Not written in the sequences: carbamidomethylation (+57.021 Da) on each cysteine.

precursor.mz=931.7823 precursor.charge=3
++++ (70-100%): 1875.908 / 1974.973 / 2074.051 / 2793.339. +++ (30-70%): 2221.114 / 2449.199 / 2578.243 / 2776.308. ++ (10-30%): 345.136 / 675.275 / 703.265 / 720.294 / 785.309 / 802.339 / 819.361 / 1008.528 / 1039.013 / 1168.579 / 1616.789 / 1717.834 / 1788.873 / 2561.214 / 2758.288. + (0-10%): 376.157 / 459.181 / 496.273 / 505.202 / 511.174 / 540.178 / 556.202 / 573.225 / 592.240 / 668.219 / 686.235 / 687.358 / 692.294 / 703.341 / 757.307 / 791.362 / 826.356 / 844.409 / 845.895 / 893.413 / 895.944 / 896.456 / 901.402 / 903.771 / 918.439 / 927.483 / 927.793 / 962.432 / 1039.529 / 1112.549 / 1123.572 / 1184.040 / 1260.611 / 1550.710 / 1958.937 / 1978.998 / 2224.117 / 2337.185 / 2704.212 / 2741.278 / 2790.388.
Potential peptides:
  SQENNFVVSATNEIHDGNLEVSYVK (prob. 99%)
PTMs: none
Chemical formula: C120H185N33O44
Calculated mass: 2792.3253 Da
Share of listed intensity explained: 73%
Measured neutral mass: 2792.325 Da
Interpreted peaks:
345.136  b3
459.181  b4
496.273  y4
505.202  int(ENNF)
556.202  b5-NH3
573.225  b5
687.358  y12²⁺
692.294  a6
703.265  b6-NH3
720.294  b6
791.362  a7
802.339  b7-NH3
819.361  b7
893.413  b16²⁺
901.402  b8-NH3
918.439  b8
1008.528  y9
1123.572  y10
1184.040  b22-H2O²⁺
1260.611  y11
1616.789  y14
1717.834  y15
1788.873  y16
1875.908  y17
1974.973  y18
2074.051  y19
2221.114  y20
2449.199  y22
2561.214  y23-NH3
2578.243  y23
2793.339  prec

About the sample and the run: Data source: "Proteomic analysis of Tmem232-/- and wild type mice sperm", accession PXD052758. The sample comes from Mus musculus. Experimental condition: material: sperm from caudal epididymis; time: 8 weeks old; multiplexed genotypes: Tmem232 knockout and wild type. enzyme=trypsin. Instrument: timsTOF Pro. Peaks come from MaxQuant's processed lists, in which most multiply charged fragments are given as 1+.